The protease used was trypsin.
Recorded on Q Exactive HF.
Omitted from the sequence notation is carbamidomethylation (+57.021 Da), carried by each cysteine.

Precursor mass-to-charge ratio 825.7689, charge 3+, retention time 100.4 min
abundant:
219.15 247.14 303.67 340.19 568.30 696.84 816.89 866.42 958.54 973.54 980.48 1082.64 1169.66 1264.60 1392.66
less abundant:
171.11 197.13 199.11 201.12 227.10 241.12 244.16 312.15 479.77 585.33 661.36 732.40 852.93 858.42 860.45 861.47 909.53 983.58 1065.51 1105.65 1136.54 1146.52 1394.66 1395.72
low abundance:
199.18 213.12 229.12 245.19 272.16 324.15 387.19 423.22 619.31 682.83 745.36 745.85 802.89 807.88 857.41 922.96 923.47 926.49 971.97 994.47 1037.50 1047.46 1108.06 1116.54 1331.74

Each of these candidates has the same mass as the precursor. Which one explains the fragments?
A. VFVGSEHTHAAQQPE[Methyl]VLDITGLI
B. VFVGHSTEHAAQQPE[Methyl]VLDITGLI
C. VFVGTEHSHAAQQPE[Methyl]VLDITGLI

VFVGSEHTHAAQQPE[Methyl]VLDITGLI, listed as A. Matched fragment ions of the b and y series: 16 for A, 14 for B and 14 for C.

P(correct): 0.90
Ions assigned: 171.11: GL internal | 201.12: LD-CO internal | 213.12: PE[Methyl]-CO internal | 219.15: a2 | 229.12: LD internal | 241.12: PE[Methyl] internal | 245.19: y2 | 247.14: b2 | 272.16: ITG internal | 340.19: PE[Methyl]V internal | 387.19: DITG internal | 568.30: PE[Methyl]VLD internal | 619.31: b6 | 696.84: b13²⁺ | 745.36: b14²⁺ | 745.85: b14²⁺ M+1 | 807.88: b15-H2O²⁺ | 816.89: b15²⁺ | 857.41: b8 | 860.45: y16²⁺ | 866.42: b16²⁺ | 922.96: b17²⁺ | 923.47: b17²⁺ M+1 | 971.97: b18-NH3²⁺ | 980.48: b18²⁺ | 994.47: b9 | 1037.50: a10 | 1065.51: b10 | 1136.54: b11 | 1264.60: b12 | 1392.66: b13